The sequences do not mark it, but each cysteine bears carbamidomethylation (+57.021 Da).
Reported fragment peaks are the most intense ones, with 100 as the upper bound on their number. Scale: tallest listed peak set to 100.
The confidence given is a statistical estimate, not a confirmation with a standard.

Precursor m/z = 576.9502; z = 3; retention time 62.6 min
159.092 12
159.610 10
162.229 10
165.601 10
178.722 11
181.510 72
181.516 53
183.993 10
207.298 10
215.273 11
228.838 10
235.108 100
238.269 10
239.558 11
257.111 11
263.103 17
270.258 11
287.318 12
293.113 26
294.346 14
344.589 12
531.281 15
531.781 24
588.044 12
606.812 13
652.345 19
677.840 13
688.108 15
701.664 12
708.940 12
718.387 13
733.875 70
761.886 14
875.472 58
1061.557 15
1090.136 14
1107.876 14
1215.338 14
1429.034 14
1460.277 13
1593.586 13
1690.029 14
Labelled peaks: 875.472 -> y7, 1061.557 -> y8 +W, 531.281 -> y8++, 652.345 -> y10++ +EL, 733.875 -> y11++ +Y, 263.103 -> b2 +DF, 235.108 -> a2, 159.092 -> imm. W
ID: DFYELWPNKFQNK (confidence 90%)
Modifications: none
Monoisotopic mass: 1727.8308 Da
Precursor mass error: -1.1 ppm
Intensity explained: 36%
Bonds covered: 4 of 12
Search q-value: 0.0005
Order taken from the database: D1-F2, E4-L5, P7-K13

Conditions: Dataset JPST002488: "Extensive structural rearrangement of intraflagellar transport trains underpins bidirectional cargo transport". Taxonomy: Chlamydomonas reinhardtii. Digest: trypsin. Spectrometer: Orbitrap Eclipse.